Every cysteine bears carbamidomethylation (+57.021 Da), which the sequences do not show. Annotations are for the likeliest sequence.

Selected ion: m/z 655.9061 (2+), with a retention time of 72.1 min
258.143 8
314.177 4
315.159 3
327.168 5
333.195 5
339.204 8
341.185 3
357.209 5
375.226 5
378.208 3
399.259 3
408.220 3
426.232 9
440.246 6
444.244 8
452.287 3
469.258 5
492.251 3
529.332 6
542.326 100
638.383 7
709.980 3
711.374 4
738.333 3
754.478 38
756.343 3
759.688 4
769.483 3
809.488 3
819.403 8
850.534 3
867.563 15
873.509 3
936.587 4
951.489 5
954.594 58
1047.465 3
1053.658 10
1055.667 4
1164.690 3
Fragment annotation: 542.326: y5 | 754.478: y7 +VL | 867.563: y8 +I | 954.594: y9 +S | 1053.658: y10 +V | 258.143: b3 +TGV | 357.209: b4 +V | 444.244: b5 +S | 769.483: b8 +IVL | 1164.690: b12 | 315.159: y3-NH3 | 850.534: y8-NH3 | 936.587: y9-H2O | 339.204: b4-H2O | 426.232: b5-H2O | 638.383: b7-H2O | 399.259: int. VVSI | 452.287: int. LPIQ
Peptide call: TGVVSIVLPIQGK, confident
Mods: none
Formula: C60H107N15O17
Calculated mass: 1309.7969 Da
Intensity explained: 76%
Bonds covered: 6 of 12
Measured neutral mass: 1309.798 Da
Residues whose order the peaks leave open: T1-V3, V7-L8, P9-G12

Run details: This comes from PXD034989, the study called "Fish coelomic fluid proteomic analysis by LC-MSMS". Enzyme used for proteolysis: trypsin. Measurements were performed with timsTOF Pro as the instrument.